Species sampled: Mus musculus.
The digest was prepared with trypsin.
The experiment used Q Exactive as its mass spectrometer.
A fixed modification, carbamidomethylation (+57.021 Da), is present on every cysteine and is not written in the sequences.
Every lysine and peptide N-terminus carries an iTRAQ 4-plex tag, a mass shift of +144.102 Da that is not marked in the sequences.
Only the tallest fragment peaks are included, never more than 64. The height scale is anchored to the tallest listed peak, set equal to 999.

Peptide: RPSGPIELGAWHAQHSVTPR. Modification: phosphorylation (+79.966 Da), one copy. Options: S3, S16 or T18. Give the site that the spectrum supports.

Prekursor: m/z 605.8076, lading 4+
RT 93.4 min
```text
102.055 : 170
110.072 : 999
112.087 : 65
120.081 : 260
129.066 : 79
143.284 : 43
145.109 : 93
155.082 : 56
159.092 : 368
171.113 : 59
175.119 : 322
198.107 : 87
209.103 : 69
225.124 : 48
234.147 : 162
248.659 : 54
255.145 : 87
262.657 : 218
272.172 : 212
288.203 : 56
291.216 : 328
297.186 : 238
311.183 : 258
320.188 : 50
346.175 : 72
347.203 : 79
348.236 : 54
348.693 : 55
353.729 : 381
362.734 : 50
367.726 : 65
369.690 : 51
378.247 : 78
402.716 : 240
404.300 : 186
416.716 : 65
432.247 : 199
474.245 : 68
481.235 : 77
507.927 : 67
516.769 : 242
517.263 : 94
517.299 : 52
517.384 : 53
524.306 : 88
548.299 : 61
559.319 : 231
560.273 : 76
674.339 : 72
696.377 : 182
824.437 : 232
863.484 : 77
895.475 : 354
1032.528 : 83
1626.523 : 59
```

Supporting ion data: y9++ at 516.769, y7+ at 824.437 and y8+ at 895.475. Fit: S3, not S16. The observation of y9++ at 516.769, y7+ at 824.437 and y8+ at 895.475 is consistent with S3 and inconsistent with T18. It is on S3, making the peptide RPS[+79.9663]GPIELGAWHAQHSVTPR.

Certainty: near certain
Interpreted peaks: E immonium = 102.055; H immonium = 110.072; R-NH3 immonium = 112.087; internal GA = 129.066; cleaved tag = 145.109; internal GP = 155.082; W immonium = 159.092; internal LG = 171.113; y1+ = 175.119; internal HA = 209.103; b3-H3PO4++ = 234.147; y2-NH3+ = 255.145; b4-H3PO4++ = 262.657; y2+ = 272.172; b5-H3PO4++ = 311.183; y6++ = 348.693; b6-H3PO4++ = 367.726; b6++ = 416.716; b7-H3PO4++ = 432.247; b7++ = 481.235; y9++ = 516.769; b9-H3PO4++ = 517.299; b4-H3PO4+ = 524.306; y5+ = 559.319; y6+ = 696.377; y7+ = 824.437; b7-H3PO4+ = 863.484; y8+ = 895.475; y9+ = 1032.528